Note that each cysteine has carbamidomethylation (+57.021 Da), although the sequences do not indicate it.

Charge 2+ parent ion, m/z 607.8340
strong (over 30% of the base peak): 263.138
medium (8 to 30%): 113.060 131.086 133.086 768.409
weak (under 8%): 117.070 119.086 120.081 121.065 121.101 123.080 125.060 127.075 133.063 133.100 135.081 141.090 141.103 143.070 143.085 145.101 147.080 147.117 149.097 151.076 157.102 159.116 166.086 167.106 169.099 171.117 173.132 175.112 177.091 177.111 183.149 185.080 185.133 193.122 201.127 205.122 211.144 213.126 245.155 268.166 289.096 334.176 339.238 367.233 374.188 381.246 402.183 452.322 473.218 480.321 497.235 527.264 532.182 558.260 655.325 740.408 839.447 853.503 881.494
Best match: LPLGVCAGIAPF - 99%
PTMs: only the fixed ones | Calculated monoisotopic mass: 1213.6529 Da | Precursor error: +0.4 ppm | Cleavages seen: 7 of 11 | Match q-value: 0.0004 | Taxon: Homo sapiens | Measured neutral mass: 1213.653 Da | Termini: one end was not made by the enzyme | Residues whose order the peaks leave open: L1-P2, L3-G4, C6-G8
Annotated peaks:
166.09	y1
263.14	y2
334.18	y3
211.14	b2
381.25	b4
480.32	b5
768.41	b8
881.49	b9
183.15	a2
452.32	a5
740.41	a8
853.50	a9
141.10	int. AP-CO
169.10	int. AP
268.17	int. PLG
289.10	int. CAG
367.23	int. PLGV
402.18	int. CAGI
527.26	int. PLGVC
120.08	imm(F)

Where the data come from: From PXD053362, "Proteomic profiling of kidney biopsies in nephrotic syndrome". Species: Homo sapiens. Sample conditions: material: laser-microdissected kidney biopsy tissue (FFPE); clinical group: idiopathic nephrotic syndrome. The proteins were cleaved with trypsin. Fragmentation: HCD; instrument: Orbitrap Exploris 480.